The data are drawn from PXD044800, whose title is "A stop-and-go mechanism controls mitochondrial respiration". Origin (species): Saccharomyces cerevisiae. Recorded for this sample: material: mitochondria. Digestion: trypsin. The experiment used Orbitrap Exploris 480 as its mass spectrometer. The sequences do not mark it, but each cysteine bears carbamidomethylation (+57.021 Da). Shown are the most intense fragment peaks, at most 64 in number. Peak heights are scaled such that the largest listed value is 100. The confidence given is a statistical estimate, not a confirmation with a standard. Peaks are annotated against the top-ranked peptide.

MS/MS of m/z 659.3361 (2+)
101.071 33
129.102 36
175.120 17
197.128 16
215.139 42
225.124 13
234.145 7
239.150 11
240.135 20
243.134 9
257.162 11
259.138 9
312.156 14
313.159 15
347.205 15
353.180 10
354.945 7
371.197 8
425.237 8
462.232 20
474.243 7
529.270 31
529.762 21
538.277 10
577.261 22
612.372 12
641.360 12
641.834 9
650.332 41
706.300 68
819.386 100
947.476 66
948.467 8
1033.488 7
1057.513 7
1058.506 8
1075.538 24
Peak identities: 175.12 -> y1 +R, 347.21 -> y3 +AT, 462.23 -> y4 +D, 577.26 -> y5 +D, 706.30 -> y6 +E, 819.39 -> y7 +L, 947.48 -> y8 +K, 474.24 -> y8^2, 1075.54 -> y9 +Q, 538.28 -> y9^2, 243.13 -> b2 +EI, 371.20 -> b3 +Q, 612.37 -> b5 +KL, 259.14 -> y2-17, 1058.51 -> y9-17, 529.27 -> y9-18^2, 529.76 -> y9-17^2, 225.12 -> b2-18, 353.18 -> b3-18, 215.14 -> a2, 650.33 -> parent-18^2, 257.16 -> int QK, 101.07 -> imm(Q)
Plausible peptides:
1. EIQKLEDDATR 0.99
PTMs: none; Molecular formula: C54H92N16O22; Calculated monoisotopic mass: 1316.6572 Da; Precursor error: +0.3 ppm; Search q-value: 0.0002; Organism: Saccharomyces cerevisiae; Order taken from the database: E1-I2, A9-T10